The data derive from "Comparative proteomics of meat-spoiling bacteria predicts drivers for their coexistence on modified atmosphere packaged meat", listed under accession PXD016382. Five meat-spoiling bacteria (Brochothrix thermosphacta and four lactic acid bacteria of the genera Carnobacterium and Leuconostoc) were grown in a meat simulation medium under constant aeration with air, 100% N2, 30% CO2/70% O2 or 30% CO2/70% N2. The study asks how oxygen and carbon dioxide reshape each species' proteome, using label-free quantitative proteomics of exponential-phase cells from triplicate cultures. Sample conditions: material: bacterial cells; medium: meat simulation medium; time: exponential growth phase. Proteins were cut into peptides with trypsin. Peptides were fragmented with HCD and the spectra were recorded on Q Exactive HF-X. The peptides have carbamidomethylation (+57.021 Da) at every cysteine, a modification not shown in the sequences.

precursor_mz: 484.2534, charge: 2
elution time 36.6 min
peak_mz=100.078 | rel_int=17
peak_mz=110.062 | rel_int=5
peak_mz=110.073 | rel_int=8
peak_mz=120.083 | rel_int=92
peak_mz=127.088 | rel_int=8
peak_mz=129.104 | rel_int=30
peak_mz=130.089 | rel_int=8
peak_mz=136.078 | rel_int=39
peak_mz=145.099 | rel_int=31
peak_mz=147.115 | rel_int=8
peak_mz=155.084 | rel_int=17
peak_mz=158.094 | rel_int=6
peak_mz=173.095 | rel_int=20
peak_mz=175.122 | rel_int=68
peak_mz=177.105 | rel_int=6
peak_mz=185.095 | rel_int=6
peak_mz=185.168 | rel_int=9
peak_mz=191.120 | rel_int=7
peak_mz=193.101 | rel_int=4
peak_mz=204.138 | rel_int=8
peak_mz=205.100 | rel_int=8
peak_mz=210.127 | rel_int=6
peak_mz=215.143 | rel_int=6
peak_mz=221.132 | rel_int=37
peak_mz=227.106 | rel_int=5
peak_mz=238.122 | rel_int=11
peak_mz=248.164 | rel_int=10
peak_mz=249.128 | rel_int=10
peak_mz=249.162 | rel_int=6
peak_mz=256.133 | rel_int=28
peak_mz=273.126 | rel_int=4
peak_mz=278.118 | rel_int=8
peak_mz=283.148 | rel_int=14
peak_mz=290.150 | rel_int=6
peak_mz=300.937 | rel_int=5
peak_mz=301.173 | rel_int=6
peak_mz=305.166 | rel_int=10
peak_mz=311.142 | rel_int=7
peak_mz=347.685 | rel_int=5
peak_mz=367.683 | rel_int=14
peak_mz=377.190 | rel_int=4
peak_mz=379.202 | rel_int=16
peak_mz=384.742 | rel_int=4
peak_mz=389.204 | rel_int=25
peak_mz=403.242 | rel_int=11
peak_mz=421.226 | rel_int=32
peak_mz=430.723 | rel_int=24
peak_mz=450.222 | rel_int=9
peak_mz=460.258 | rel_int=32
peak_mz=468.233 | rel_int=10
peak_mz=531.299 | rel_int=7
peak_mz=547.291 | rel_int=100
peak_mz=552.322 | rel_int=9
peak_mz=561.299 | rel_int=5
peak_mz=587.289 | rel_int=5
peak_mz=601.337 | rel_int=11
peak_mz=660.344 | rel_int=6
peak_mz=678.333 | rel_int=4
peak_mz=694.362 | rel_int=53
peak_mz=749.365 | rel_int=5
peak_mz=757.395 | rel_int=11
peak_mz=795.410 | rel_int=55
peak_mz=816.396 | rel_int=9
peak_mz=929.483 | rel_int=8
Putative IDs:
1. ATTFSGLDR (secure)
Mods: none; Elemental formula: C41H66N12O15; Monoisotopic mass: 966.4771 Da; Bonds covered: 6 of 8; Neutral mass: 966.492 Da; Order taken from the database: A1-T2, G6-L7
Fragment annotation: 120.083 -> imm F, 145.099 -> a2, 155.084 -> b2-H2O, 158.094 -> y1-NH3, 173.095 -> b2, 175.122 -> y1, 221.132 -> int(TF-CO), 249.128 -> int(TF), 256.133 -> b3-H2O, 273.126 -> y2-NH3, 290.150 -> y2, 347.685 -> y6^2+, 389.204 -> y7-H2O^2+, 460.258 -> y4, 547.291 -> y5, 660.344 -> b7-H2O, 694.362 -> y6, 795.410 -> y7